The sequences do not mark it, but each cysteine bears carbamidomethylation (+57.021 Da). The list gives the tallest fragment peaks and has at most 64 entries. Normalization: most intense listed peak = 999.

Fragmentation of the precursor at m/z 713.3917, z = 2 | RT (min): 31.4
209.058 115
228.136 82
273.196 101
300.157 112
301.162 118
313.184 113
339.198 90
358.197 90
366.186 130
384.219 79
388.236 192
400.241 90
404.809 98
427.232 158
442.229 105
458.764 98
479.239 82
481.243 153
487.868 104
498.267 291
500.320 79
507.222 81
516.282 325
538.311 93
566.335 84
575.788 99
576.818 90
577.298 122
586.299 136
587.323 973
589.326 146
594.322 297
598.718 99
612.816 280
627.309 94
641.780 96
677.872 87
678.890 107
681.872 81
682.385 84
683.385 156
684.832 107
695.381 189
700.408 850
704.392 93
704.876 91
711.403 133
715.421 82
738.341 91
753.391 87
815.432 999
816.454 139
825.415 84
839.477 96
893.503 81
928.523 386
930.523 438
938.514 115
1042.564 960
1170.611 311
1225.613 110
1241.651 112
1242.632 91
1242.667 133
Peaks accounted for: 313.184 [internal LAQ] | 384.219 [b4] | 388.236 [y4] | 481.243 [b5-NH3] | 498.267 [b5] | 516.282 [y5] | 576.818 [y11-H2O^2+] | 577.298 [y11-NH3^2+] | 587.323 [y6] | 594.322 [b6-NH3] | 612.816 [y12-NH3^2+] | 677.872 [y13^2+] | 683.385 [y7-NH3] | 700.408 [y7] | 704.392 [prec-H2O^2+] | 704.876 [prec-NH3^2+] | 815.432 [y8] | 839.477 [b8] | 928.523 [y9] | 1042.564 [y10] | 1170.611 [y11] | 1241.651 [y12]
Top hit: ALAQNLDLAQAAAR, probability 0.99
Modified residues: none | Chemical formula: C60H104N20O20 | Mass error: -3.3 ppm | Bonds covered: 10 of 13 | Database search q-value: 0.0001 | Taxon: Caulobacter vibrioides | Measured neutral mass: 1424.769 Da | Order not shown by the fragments: A11-R14

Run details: The sample was prepared from Caulobacter vibrioides NA1000. Sample details: strain: NA1000; medium: PYE. The protease here was trypsin. MS/MS acquired on timsTOF Pro.